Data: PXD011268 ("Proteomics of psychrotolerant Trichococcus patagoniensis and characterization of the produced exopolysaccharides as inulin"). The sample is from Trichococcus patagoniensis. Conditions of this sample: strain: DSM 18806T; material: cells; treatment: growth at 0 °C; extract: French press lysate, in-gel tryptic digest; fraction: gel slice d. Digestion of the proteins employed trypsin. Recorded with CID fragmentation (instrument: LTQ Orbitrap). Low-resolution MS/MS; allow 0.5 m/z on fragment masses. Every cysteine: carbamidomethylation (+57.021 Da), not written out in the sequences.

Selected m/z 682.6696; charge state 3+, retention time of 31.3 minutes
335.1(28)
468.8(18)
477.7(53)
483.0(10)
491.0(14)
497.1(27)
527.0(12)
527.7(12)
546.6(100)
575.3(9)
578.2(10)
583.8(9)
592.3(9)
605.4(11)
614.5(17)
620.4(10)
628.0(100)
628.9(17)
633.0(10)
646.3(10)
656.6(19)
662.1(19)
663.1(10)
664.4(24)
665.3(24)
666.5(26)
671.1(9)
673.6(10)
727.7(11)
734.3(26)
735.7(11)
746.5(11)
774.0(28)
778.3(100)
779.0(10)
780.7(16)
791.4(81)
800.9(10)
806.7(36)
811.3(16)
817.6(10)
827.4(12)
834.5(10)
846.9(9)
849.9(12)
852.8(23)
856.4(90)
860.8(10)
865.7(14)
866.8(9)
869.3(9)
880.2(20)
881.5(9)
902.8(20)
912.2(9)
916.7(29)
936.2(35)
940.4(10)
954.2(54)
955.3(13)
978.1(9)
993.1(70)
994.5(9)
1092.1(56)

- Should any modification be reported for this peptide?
  Yes. Reportable: oxidation on M1.

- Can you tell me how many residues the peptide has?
  A total of 17 residues.

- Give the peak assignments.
  y2 +CR at 335.1; y4 +GV at 491.0; y6 +NE at 734.3; y7 +G at 791.4; y8 +Y at 954.2; y8++ at 477.7; y10++ +IV at 583.8; b7 at 880.2; b8++ +I at 497.1; b9++ +V at 546.6; b10++ +Y at 628.0; b13++ +GNE at 778.3; b14++ +G at 806.7; b15++ +V at 856.4; b16++ +C at 936.2; y8 M+1 at 955.3

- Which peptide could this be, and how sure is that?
  M[Oxidation]YKVNDLIVYGNEGVCR
ID confidence: firm, 99%
Other contenders: none close